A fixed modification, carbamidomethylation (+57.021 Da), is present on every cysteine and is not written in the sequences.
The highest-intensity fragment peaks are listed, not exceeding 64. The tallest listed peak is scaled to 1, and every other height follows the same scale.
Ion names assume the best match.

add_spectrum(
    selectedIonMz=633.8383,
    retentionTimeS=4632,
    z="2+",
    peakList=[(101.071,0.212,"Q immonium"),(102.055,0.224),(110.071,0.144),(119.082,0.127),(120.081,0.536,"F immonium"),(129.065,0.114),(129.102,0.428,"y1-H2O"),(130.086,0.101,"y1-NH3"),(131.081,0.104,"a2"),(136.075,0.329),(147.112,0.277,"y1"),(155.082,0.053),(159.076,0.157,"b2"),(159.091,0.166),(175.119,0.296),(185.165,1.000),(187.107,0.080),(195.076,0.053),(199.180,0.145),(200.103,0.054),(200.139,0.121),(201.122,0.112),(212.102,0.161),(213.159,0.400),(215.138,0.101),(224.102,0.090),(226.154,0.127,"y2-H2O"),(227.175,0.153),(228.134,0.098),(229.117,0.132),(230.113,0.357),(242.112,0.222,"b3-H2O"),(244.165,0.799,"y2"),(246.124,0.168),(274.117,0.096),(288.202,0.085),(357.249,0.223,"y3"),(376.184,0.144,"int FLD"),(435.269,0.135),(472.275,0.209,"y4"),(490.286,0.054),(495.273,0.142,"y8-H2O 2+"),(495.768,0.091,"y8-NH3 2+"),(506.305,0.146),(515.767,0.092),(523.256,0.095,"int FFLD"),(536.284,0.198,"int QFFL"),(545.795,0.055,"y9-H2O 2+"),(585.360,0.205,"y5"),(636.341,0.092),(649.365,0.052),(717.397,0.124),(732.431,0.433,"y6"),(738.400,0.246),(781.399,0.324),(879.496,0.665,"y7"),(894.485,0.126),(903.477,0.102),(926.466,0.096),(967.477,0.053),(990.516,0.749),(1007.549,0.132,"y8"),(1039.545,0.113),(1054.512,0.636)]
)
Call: ASTQFFLDLPK
ID confidence: 0.90
Modified residues: none; Monoisotopic mass: 1265.6656 Da; Precursor mass error: -2.8 ppm; Cleavages seen: 9 of 10; Order not fixed by the main ion series: A1-S2

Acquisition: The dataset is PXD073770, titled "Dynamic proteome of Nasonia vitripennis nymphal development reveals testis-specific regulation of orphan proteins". The sample under study is from Nasonia vitripennis. The protease here was trypsin. Spectra were acquired on Q Exactive HF.